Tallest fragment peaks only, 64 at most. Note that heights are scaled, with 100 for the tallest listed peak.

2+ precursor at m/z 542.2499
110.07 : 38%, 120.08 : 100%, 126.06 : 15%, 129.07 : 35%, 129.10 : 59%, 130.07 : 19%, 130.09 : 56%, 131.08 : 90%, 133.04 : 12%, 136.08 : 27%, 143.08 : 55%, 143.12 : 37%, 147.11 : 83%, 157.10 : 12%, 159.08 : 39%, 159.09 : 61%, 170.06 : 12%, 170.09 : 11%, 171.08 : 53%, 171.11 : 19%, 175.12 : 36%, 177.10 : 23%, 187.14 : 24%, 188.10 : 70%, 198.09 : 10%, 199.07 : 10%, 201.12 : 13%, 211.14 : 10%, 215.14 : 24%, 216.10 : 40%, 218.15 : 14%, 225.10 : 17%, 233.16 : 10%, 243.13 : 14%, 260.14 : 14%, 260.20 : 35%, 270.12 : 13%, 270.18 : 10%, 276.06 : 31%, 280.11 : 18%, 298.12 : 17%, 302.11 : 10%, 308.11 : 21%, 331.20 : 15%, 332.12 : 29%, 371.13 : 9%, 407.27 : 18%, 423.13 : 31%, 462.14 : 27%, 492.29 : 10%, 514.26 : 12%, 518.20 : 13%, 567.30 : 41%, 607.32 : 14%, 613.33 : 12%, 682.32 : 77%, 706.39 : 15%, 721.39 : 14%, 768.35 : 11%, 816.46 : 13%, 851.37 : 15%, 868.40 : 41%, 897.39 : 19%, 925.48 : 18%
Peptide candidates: {"NTWDC[+57.0215]FIK": 0.99}
Chemical formula: C49H70N12O14S | Calculated monoisotopic mass: 1082.4855 Da | Source protein: Citrate transport protein (LOC118274561, A0A2H1V868) | Position in protein: 265-272 | Protein's organism: Spodoptera frugiperda | Order taken from the database: N1-T2
Marked peaks: immonium F at 120.08 | y1 at 147.11 | y5 at 682.32 | a2 at 188.10 | immonium W at 159.09 | y1-H2O at 129.10 | y1-NH3 at 130.09 | y4 at 567.30 | y6 at 868.40 | b2 at 216.10 | y2 at 260.20 | int(DC[+57.0215]F) at 423.13 | int(WDC[+57.0215]) at 462.14 | y3 at 407.27 | y6-NH3 at 851.37 | immonium C(cam) at 133.04 | b2-H2O at 198.09 | b2-NH3 at 199.07

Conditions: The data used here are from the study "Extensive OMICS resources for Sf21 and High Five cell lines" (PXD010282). Species listed for the study: Spodoptera frugiperda and Trichoplusia ni. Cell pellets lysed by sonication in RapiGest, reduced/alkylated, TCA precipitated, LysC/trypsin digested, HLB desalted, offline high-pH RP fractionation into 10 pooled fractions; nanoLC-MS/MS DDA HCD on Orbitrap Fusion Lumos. Sample conditions: strain: Sf21; material: cells; extract: tryptic peptides, high pH reversed-phase prefractionated; method: MaxQuant Andromeda peak list, HCD FTMS. Protease used: trypsin. Where isotope peaks gave a fragment's charge, it was converted to its singly charged m/z.